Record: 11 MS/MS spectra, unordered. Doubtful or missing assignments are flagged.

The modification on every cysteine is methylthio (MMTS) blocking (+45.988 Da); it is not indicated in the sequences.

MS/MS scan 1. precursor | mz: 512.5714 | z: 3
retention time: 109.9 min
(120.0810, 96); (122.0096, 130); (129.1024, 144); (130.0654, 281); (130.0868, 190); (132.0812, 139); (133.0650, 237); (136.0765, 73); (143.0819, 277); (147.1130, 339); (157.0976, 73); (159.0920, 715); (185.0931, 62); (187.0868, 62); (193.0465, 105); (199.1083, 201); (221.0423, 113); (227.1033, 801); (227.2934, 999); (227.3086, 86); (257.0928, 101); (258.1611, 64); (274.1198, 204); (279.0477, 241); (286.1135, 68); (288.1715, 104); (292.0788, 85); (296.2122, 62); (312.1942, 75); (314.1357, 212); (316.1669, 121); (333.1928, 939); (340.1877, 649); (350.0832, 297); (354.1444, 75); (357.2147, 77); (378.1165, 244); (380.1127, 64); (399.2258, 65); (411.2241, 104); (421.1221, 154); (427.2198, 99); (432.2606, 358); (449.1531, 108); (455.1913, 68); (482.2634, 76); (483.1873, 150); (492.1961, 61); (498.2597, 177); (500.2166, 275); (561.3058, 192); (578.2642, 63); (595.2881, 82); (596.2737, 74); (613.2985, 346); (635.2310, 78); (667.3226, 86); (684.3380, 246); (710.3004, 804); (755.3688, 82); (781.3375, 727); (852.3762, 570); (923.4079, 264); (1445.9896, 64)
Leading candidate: WSPELAAACEVWK
Confidence: 99%
Precursor error: -1.6 ppm; Protein's organism: Arabidopsis thaliana; Residues the ladder does not order: W1-S2, P3-E4
Fragment annotation: {"y1-H2O": 129.1024, "y1-NH3": 130.0868, "internal AA": 143.0819, "y1": 147.1130, "internal SP-CO": 157.0976, "Imm-W": 159.0920, "internal SP": 185.0931, "internal AC-CO": 193.0465, "internal PE-CO": 199.1083, "internal AC": 221.0423, "internal PE": 227.1033, "b2": 274.1198, "internal CE": 279.0477, "internal AAC": 292.0788, "internal SPE": 314.1357, "y2-NH3": 316.1669, "y2": 333.1928, "internal PEL": 340.1877, "internal ACE": 350.0832, "internal CEV": 378.1165, "internal PELA": 411.2241, "internal AACE": 421.1221, "internal SPEL": 427.2198, "y3": 432.2606, "internal ACEV": 449.1531, "internal PELAA": 482.2634, "b4": 500.2166, "y4": 561.3058, "b5-H2O": 595.2881, "b5": 613.2985, "b6": 684.3380, "y5": 710.3004, "b7": 755.3688, "y6": 781.3375, "y7": 852.3762, "y8": 923.4079}

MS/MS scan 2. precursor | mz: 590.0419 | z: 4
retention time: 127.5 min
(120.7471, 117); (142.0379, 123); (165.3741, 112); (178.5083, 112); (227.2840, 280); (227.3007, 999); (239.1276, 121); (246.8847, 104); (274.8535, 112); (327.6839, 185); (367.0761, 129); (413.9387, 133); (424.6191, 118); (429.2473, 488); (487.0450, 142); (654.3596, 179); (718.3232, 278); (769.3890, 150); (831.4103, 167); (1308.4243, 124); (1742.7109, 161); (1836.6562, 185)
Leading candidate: RSMVDELEAMLDVVDPQPQGK
Confidence: 90%
Precursor error: -0.8 ppm; Residues the ladder does not order: R1-E6, E8-V14, P16-Q17, P18-K21
Fragment annotation: {"y6^2": 327.6839, "y4": 429.2473, "y6": 654.3596, "b6": 718.3232, "y7": 769.3890, "b7": 831.4103}

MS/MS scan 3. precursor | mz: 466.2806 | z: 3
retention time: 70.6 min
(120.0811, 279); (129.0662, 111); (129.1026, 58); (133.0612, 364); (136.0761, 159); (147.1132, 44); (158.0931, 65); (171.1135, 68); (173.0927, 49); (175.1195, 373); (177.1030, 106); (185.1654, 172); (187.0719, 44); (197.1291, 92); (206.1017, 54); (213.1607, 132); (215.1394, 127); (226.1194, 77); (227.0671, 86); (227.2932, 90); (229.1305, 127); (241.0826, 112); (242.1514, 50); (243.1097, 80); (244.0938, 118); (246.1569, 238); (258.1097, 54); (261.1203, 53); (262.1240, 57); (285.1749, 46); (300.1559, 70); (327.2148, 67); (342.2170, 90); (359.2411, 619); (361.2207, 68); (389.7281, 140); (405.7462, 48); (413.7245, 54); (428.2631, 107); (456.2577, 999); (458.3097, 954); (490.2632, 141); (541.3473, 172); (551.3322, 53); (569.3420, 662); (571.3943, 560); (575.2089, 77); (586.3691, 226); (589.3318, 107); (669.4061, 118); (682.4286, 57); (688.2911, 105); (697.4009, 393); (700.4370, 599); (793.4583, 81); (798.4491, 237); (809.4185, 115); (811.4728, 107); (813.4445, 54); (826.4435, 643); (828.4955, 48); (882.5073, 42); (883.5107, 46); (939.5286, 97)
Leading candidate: RIGELQELVIAR
Confidence: 99%
Precursor error: +0.1 ppm; Residues the ladder does not order: R1-G3
Fragment annotation: {"y1-NH3": 158.0931, "internal IG": 171.1135, "y1": 175.1195, "internal LV-CO": 185.1654, "internal GE": 187.0719, "internal LV": 213.1607, "y2-NH3": 229.1305, "internal LQ": 242.1514, "y2": 246.1569, "internal QE": 258.1097, "b5^2": 285.1749, "internal IGE": 300.1559, "b3": 327.2148, "y3-NH3": 342.2170, "y3": 359.2411, "y7-H2O^2": 405.7462, "b7^2": 413.7245, "a4": 428.2631, "b4": 456.2577, "y4": 458.3097, "a5": 541.3473, "b5-H2O": 551.3322, "b5": 569.3420, "y5": 571.3943, "a6": 669.4061, "y6-H2O": 682.4286, "b6": 697.4009, "y6": 700.4370, "a7": 798.4491, "b7-NH3": 809.4185, "y7-NH3": 811.4728, "b7": 826.4435, "y7": 828.4955, "b8": 939.5286}

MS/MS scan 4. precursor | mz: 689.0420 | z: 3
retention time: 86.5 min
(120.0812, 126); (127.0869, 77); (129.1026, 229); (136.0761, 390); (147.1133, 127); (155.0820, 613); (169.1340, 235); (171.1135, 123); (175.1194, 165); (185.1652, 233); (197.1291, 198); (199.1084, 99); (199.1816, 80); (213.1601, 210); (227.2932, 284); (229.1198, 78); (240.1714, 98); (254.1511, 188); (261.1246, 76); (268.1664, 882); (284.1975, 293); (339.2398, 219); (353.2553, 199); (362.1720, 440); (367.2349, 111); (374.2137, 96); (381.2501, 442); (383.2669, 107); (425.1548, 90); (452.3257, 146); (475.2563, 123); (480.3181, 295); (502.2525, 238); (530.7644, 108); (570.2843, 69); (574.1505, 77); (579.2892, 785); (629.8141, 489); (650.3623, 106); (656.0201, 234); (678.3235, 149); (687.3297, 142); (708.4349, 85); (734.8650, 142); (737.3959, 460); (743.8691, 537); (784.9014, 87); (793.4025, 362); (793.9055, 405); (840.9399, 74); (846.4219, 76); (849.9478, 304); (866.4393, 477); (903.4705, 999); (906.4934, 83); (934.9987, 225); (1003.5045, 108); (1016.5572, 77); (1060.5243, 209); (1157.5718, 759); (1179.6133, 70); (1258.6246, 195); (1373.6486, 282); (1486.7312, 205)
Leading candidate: VPGLLVIDTPGHESFTNLR
Confidence: 95%
Precursor error: +1.8 ppm; Residues the ladder does not order: F15-L18
Fragment annotation: {"Imm-F": 120.0812, "internal PG-CO": 127.0869, "internal PG": 155.0820, "a2": 169.1340, "internal GL": 171.1135, "y1": 175.1194, "internal LV-CO": 185.1652, "b2": 197.1291, "internal TP": 199.1084, "internal LV": 213.1601, "internal ID": 229.1198, "b3": 254.1511, "internal PGL": 268.1664, "internal GLL": 284.1975, "a4": 339.2398, "b4": 367.2349, "internal PGLL": 381.2501, "internal GLLV": 383.2669, "a5": 452.3257, "b5": 480.3181, "y8^2": 502.2525, "y9^2": 530.7644, "y10-H2O^2": 570.2843, "y10^2": 579.2892, "y11^2": 629.8141, "y5": 650.3623, "y18^3": 656.0201, "y12-H2O^2": 678.3235, "y12^2": 687.3297, "y13-H2O^2": 734.8650, "y6": 737.3959, "y13^2": 743.8691, "y14^2": 793.4025, "y14^2 13C": 793.9055, "y15-H2O^2": 840.9399, "y15^2": 849.9478, "y7": 866.4393, "y16^2": 906.4934, "y17^2": 934.9987, "y8": 1003.5045, "y9": 1060.5243, "y10": 1157.5718, "y11": 1258.6246, "y12": 1373.6486, "y13": 1486.7312}

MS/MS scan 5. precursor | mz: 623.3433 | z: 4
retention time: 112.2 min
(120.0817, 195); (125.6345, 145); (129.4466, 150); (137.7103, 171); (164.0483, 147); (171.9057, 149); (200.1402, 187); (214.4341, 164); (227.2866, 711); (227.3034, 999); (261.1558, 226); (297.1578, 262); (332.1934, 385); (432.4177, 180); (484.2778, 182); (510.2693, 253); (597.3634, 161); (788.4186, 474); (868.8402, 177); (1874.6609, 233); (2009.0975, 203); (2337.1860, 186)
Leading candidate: IAADLLVNPAQVNIGNVDELVANK
Confidence: 60%
Fragment annotation: {"y2": 261.1558, "internal PAQ": 297.1578, "y3": 332.1934, "b5": 484.2778, "internal PAQVN": 510.2693, "b6": 597.3634, "y7": 788.4186}

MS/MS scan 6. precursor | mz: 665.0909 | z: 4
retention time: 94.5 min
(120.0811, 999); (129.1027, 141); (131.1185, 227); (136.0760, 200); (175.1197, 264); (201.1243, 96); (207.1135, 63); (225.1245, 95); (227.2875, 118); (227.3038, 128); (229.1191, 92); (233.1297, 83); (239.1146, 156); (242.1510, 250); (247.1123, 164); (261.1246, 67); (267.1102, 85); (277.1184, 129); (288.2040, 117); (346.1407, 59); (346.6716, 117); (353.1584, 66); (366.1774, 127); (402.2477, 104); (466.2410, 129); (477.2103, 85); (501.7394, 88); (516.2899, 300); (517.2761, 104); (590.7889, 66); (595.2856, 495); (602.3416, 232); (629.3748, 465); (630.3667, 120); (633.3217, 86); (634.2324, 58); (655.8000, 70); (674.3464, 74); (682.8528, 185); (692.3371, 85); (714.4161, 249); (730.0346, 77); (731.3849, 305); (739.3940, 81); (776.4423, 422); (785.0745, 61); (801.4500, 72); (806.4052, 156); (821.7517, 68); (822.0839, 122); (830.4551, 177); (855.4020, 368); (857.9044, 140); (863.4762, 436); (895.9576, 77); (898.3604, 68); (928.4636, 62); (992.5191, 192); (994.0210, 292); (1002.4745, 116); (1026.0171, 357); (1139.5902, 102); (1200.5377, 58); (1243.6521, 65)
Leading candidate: IQVEHPVTEM(+15.99)IYSVDLIEEQIR
Confidence: 90%
Precursor error: -2.8 ppm; Residues the ladder does not order: I1-Q2, V3-E4, P6-E9, Y12-I17, E18-Q20
Fragment annotation: {"Imm-Y": 136.0760, "y1": 175.1197, "b2-NH3": 225.1245, "b2": 242.1510, "y2": 288.2040, "b9^2": 517.2761, "b10^2": 590.7889, "y5": 674.3464, "y11^2": 682.8528, "y18^3": 730.0346, "y12^2": 739.3940, "b17^2": 992.5191, "y17-CH4SO^2": 994.0210, "y17^2": 1026.0171}

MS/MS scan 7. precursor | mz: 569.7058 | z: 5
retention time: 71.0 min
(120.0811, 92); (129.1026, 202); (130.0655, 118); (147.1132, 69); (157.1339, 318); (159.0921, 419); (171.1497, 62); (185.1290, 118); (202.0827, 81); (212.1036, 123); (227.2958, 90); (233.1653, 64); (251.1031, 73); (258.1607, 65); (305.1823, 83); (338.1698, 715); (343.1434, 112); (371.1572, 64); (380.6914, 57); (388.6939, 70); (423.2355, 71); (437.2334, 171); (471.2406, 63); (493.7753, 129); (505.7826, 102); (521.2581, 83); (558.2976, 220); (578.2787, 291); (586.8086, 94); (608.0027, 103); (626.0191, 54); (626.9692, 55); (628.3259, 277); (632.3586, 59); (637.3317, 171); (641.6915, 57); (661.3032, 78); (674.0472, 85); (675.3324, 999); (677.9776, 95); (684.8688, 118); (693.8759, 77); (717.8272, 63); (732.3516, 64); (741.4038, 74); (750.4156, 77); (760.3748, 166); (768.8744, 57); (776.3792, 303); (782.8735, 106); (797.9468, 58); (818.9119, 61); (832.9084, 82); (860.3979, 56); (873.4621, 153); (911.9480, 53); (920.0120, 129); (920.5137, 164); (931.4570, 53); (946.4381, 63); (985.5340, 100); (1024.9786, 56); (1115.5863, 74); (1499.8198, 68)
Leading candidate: ALSDHHVLLEGTLLKPNMVTPGSESAK
Confidence: 99%
Precursor error: +2.6 ppm; Protein's organism: Arabidopsis thaliana; Residues the ladder does not order: A1-L2, S3-H6, K15-N17, S23-E24, S25-A26
Fragment annotation: {"y1-H2O": 129.1026, "y1": 147.1132, "a2": 157.1339, "b2": 185.1290, "internal PN": 212.1036, "y3": 305.1823, "y7^2": 338.1698, "internal PNM": 343.1434, "internal PGSE": 371.1572, "b7^2": 380.6914, "y8^2": 388.6939, "b8^2": 437.2334, "internal KPNM": 471.2406, "b9^2": 493.7753, "y5": 521.2581, "b10^2": 558.2976, "y6": 578.2787, "b11^2": 586.8086, "b12-H2O^2": 628.3259, "b12^2": 637.3317, "b6": 661.3032, "y7": 675.3324, "b13-H2O^2": 684.8688, "b13^2": 693.8759, "b14-H2O^2": 741.4038, "b14^2": 750.4156, "b7": 760.3748, "y8": 776.3792, "b8": 873.4621, "b17^2": 920.0120, "b17^2 13C": 920.5137, "b18^2": 985.5340, "b10": 1115.5863, "b14": 1499.8198}

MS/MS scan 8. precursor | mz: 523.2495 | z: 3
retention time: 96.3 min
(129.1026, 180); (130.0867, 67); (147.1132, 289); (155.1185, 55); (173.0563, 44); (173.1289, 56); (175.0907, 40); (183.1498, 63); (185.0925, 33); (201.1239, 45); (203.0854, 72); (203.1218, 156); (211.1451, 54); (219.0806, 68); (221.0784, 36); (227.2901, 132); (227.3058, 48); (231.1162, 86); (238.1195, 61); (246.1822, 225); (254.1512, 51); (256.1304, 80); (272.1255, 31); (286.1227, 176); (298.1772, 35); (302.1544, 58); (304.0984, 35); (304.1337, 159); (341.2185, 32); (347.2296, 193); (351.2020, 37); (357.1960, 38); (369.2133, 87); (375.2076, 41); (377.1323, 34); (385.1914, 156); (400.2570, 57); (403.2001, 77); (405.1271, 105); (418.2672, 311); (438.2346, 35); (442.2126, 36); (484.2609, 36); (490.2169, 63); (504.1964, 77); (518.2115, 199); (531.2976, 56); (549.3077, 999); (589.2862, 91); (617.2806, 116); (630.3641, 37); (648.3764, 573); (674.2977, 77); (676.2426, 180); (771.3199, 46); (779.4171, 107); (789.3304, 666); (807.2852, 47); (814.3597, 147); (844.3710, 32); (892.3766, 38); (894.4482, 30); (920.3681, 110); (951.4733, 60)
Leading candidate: LPSACVGDMVMATVK
Confidence: 98%
Precursor error: -0.7 ppm; Residues the ladder does not order: L1-P2
Fragment annotation: {"y1-H2O": 129.1026, "y1-NH3": 130.0867, "y1": 147.1132, "internal GD": 173.0563, "internal MA-CO": 175.0907, "a2": 183.1498, "internal PS": 185.0925, "y4-NH3^2": 201.1239, "internal MA": 203.0854, "internal MV-CO": 203.1218, "b2": 211.1451, "internal MV": 231.1162, "internal PSA-H2O": 238.1195, "y2": 246.1822, "internal PSA": 256.1304, "internal VGD": 272.1255, "internal MAT-H2O": 286.1227, "b3": 298.1772, "internal VMA": 302.1544, "internal GDM": 304.0984, "internal MAT": 304.1337, "a4": 341.2185, "y3": 347.2296, "b4-H2O": 351.2020, "b4": 369.2133, "internal ACVG": 377.1323, "y4-H2O": 400.2570, "internal VMAT": 403.2001, "internal PSAC": 405.1271, "y4": 418.2672, "a5": 490.2169, "internal PSACV": 504.1964, "b5": 518.2115, "y5-H2O": 531.2976, "y5": 549.3077, "a6": 589.2862, "b6": 617.2806, "y6-H2O": 630.3641, "y6": 648.3764, "b7": 674.2977, "b8-H2O": 771.3199, "y7": 779.4171, "b8": 789.3304, "a9": 892.3766, "y8": 894.4482, "b9": 920.3681, "y9": 951.4733}

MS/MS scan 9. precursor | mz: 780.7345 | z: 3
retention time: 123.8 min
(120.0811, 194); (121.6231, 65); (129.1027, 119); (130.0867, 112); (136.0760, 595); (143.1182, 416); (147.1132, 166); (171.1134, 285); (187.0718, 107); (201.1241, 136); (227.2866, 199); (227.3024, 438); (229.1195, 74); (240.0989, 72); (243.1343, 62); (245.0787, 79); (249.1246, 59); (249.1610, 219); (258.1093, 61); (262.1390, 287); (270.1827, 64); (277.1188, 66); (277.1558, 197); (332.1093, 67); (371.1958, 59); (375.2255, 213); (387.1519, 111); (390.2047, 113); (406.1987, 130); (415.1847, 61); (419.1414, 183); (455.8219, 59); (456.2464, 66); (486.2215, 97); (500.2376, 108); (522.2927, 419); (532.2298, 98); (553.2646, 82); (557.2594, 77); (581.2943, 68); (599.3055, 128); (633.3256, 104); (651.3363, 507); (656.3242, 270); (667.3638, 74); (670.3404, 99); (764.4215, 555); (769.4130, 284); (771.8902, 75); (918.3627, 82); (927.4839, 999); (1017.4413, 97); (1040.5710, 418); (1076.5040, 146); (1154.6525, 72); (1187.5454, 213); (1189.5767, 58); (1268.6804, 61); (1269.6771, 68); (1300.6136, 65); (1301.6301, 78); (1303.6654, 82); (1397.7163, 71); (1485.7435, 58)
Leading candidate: AVVGEEALSSEDLLYLEFLDK
Confidence: 99%
Precursor error: +1.4 ppm; Residues the ladder does not order: A1-V2, G4-E5, E6-A7
Fragment annotation: {"Imm-F": 120.0811, "y1-H2O": 129.1027, "y1-NH3": 130.0867, "Imm-Y": 136.0760, "a2": 143.1182, "y1": 147.1132, "b2": 171.1134, "internal GE": 187.0718, "internal LS": 201.1241, "internal DL": 229.1195, "internal LE": 243.1343, "internal ED": 245.0787, "internal EF-CO": 249.1246, "internal LY-CO": 249.1610, "y2": 262.1390, "b3": 270.1827, "internal EF": 277.1188, "internal LY": 277.1558, "internal SED": 332.1093, "y3": 375.2255, "internal GEEA": 387.1519, "internal LEF": 390.2047, "internal YLE": 406.1987, "internal VGEE": 415.1847, "internal SSED": 419.1414, "b5": 456.2464, "y4": 522.2927, "internal YLEF": 553.2646, "y5-H2O": 633.3256, "y5": 651.3363, "b7": 656.3242, "y6": 764.4215, "b8": 769.4130, "y7": 927.4839, "y8": 1040.5710, "b12": 1187.5454, "y10": 1268.6804, "y10 13C": 1269.6771, "y11": 1397.7163}

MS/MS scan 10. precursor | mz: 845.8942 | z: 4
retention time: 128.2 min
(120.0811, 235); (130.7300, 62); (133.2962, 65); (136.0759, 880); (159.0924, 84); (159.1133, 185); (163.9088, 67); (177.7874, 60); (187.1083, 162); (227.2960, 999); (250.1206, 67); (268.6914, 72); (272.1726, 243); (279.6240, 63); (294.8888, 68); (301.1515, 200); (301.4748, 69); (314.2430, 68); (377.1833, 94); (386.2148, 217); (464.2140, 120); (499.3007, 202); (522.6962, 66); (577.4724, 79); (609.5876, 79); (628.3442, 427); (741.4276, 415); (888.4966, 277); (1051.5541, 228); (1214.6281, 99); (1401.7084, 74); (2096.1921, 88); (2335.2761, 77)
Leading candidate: SVNYVGAATVEYLYSM(+15.99)DTGEYYFLELNPR
Confidence: 90%
Precursor error: -3.5 ppm; Residues the ladder does not order: S1-V2, V5-E20, P28-R29
Fragment annotation: {"Imm-F": 120.0811, "Imm-Y": 136.0759, "a2": 159.1133, "b2": 187.1083, "y2": 272.1726, "b3": 301.1515, "internal VNY": 377.1833, "y3": 386.2148, "b4": 464.2140, "y4": 499.3007, "y5": 628.3442, "y6": 741.4276, "y7": 888.4966, "y8": 1051.5541, "y9": 1214.6281}

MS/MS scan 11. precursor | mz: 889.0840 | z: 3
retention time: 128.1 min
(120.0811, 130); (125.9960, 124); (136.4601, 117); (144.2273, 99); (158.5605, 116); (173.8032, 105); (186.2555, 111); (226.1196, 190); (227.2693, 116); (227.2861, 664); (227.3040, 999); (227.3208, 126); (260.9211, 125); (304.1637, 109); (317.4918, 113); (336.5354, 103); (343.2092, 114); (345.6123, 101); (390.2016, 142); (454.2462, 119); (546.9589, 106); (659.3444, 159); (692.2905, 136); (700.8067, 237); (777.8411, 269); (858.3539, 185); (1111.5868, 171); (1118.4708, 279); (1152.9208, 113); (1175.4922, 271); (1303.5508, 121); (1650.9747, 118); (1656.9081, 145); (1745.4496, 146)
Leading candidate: WPLGWPVGAFPGPQGPYYCGVGADK
Confidence: 90%
Precursor error: +0.3 ppm; Residues the ladder does not order: W1-G4, W5-F10, P11-G12, P16-Y17, Y18-V21, G22-K25
Fragment annotation: {"Imm-F": 120.0811, "y4": 390.2016, "b4": 454.2462, "y13-NH3^2": 692.2905, "y13^2": 700.8067, "y15^2": 777.8411, "y8": 858.3539, "b10": 1111.5868, "y10": 1118.4708, "y11": 1175.4922, "y12": 1303.5508}

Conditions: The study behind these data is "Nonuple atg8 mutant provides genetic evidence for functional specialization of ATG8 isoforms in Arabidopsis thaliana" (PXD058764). Organism(s): Arabidopsis thaliana. Experimental condition: strain: Col-0; material: seedlings, 7-day-old; extract: streptavidin pull-down of biotinylated proteins, on-bead trypsin digest. The digesting enzyme was trypsin. Acquisition: HCD on Orbitrap Exploris 480.